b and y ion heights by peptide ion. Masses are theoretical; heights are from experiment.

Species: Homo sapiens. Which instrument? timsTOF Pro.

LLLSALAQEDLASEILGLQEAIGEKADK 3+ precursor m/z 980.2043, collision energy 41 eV
340.259 66 <b3> | 498.329 44 <b5> | 611.413 80 <b6> | 682.450 69 <b7>
831.457 95 <y8> | 960.500 24 <y9> | 1088.558 62 <y10> | 1129.082 67 <y21(2+)>
1221.142 99 <y23(2+)> | 1256.661 100 <y24(2+)> | 1300.177 68 <y25(2+)> | 1356.719 80 <y26(2+)>

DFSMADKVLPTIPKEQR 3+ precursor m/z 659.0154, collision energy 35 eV
263.103 51 <b2> | 350.135 94 <b3> | 481.175 15 <b4> | 484.780 98 <y8(2+)>
504.247 58 <b9(2+)> | 552.212 48 <b5> | 560.315 18 <y4> | 657.368 67 <y5>
667.239 50 <b6> | 712.417 55 <y12(2+)> | 770.452 32 <y6> | 856.972 100 <y15(2+)>
894.403 68 <b8> | 968.552 80 <y8> | 1007.487 17 <b9> | 1081.636 57 <y9>
1205.587 68 <b11>

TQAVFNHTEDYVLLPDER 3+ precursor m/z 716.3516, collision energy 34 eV
230.114 87 <b2> | 304.162 100 <y2> | 516.241 83 <y4> | 572.257 60 <b10(2+)>
629.325 73 <y5> | 653.789 71 <b11(2+)> | 661.330 33 <b6> | 742.409 15 <y6>
798.389 35 <b7> | 841.478 35 <y7> | 874.418 87 <y14(2+)> | 923.952 28 <y15(2+)>
959.471 71 <y16(2+)> | 1119.568 35 <y9> | 1143.506 44 <b10> | 1248.611 7 <y10>
1518.722 26 <b13>